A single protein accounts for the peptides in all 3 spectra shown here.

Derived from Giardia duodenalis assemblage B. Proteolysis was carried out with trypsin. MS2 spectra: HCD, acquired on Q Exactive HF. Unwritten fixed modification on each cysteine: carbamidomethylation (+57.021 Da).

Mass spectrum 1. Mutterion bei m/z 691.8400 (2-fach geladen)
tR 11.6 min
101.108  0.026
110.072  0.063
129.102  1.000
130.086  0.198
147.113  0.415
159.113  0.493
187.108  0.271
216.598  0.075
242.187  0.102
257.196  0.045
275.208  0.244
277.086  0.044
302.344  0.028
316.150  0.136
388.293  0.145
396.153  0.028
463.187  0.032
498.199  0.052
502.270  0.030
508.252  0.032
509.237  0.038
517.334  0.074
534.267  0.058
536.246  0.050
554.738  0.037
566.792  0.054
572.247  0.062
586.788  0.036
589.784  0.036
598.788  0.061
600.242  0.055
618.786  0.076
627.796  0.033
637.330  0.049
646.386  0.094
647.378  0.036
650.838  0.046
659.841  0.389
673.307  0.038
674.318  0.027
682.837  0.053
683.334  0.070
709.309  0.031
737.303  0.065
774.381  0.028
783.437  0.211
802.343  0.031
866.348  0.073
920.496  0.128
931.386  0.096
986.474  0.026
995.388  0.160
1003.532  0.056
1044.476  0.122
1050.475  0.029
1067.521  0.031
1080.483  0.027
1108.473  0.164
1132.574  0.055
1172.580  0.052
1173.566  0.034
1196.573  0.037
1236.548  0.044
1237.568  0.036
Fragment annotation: 147.11 [y1]; 275.21 [y2]; 388.29 [y3]; 517.33 [y4]; 783.44 [y6]; 920.50 [y7]; 1067.52 [y8]; 534.27 [y8++]; 1196.57 [y9]; 598.79 [y9++]; 187.11 [b2]; 316.15 [b3]; 463.19 [b4]; 600.24 [b5]; 737.30 [b6]; 866.35 [b7]; 995.39 [b8]; 498.20 [b8++]; 1108.47 [b9]; 554.74 [b9++]; 618.79 [b10++]; 129.10 [y1-H2O]; 130.09 [y1-NH3]; 257.20 [y2-H2O]; 1003.53 [y8-CH4SO]; 502.27 [y8-CH4SO++]; 1132.57 [y9-CH4SO]; 566.79 [y9-CH4SO++]; 589.78 [y9-H2O++]; 536.25 [b5-CH4SO]; 673.31 [b6-CH4SO]; 802.34 [b7-CH4SO]; 931.39 [b8-CH4SO]; 1044.48 [b9-CH4SO]; 159.11 [a2]; 572.25 [a5]; 709.31 [a6]; 1080.48 [a9]; 659.84 [precursor-CH4SO++]; 682.84 [precursor-H2O++]; 683.33 [precursor-NH3++]; 242.19 [internal-LK]; 277.09 [internal-EM(+15.99)]; 396.15 [internal-HEE]; 509.24 [internal-HEEL]; 101.11 [imm. K]; 110.07 [imm. H]
Interpretation: SVEM(+15.99)HHEELKK, probability 99%

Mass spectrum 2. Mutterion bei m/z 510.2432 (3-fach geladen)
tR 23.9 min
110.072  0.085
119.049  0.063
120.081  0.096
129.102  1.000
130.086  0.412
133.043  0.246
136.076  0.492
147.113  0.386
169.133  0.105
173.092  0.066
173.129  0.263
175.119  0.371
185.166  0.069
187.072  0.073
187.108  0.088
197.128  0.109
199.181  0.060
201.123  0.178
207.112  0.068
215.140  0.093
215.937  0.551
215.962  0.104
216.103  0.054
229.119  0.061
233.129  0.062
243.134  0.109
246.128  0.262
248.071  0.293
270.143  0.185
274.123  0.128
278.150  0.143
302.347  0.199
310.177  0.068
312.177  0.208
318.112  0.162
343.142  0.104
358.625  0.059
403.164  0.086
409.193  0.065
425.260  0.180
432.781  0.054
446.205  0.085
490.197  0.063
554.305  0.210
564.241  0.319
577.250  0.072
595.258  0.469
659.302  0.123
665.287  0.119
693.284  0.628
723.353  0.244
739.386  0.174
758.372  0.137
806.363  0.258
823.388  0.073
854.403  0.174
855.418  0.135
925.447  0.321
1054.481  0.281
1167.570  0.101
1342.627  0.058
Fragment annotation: 147.11 [y1]; 278.15 [y2]; 409.19 [y3]; 595.26 [y5]; 723.35 [y6]; 564.24 [b4]; 693.28 [b5]; 806.36 [b6]; 129.10 [y1-H2O]; 130.09 [y1-NH3]; 577.25 [y5-H2O]; 216.10 [b3-H2O++]; 665.29 [a5]; 318.11 [internal-GEM]; 446.21 [internal-KGEM]; 136.08 [imm. Y]
Interpretation: ERYDEIKGEMMK, probability 99%

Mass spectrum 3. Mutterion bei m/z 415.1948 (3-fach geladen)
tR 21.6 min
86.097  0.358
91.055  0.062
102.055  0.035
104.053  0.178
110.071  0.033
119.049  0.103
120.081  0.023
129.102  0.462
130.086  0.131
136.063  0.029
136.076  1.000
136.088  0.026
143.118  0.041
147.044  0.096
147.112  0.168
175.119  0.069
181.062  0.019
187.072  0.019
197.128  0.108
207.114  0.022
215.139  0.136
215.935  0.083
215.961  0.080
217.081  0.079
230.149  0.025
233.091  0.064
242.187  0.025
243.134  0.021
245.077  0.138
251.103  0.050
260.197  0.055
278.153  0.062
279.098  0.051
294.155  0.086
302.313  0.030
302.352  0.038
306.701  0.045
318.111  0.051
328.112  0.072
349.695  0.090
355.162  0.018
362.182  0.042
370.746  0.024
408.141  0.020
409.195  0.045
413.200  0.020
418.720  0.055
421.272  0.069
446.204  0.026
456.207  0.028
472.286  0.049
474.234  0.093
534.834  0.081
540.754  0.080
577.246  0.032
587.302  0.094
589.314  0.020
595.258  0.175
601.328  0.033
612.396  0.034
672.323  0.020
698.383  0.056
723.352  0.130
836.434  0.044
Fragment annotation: 147.11 [y1]; 278.15 [y2]; 409.20 [y3]; 595.26 [y5]; 723.35 [y6]; 362.18 [y6++]; 836.43 [y7]; 418.72 [y7++]; 540.75 [y9++]; 279.10 [b2]; 408.14 [b3]; 129.10 [y1-H2O]; 130.09 [y1-NH3]; 577.25 [y5-H2O]; 474.23 [y8-H2O++]; 251.10 [a2]; 187.07 [internal-GE]; 215.14 [internal-EI-CO]; 217.08 [internal-DE-CO]; 242.19 [internal-IK]; 243.13 [internal-EI]; 245.08 [internal-DE]; 318.11 [internal-GEM]; 446.20 [internal-KGEM]; 86.10 [imm. L/I]; 102.06 [imm. E]; 104.05 [imm. M]; 136.08 [imm. Y]
Interpretation: YDEIKGEMMK, probability 99%

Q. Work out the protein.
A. Elongation factor 1-alpha (QR46_4633, A0A132NMZ1).

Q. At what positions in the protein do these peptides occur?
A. ERYDEIKGEMMK (165-176), YDEIKGEMMK (167-176), SVEMHHEELKK (280-290).

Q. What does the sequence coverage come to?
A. They account for 23 of the protein's 459 residues (5%).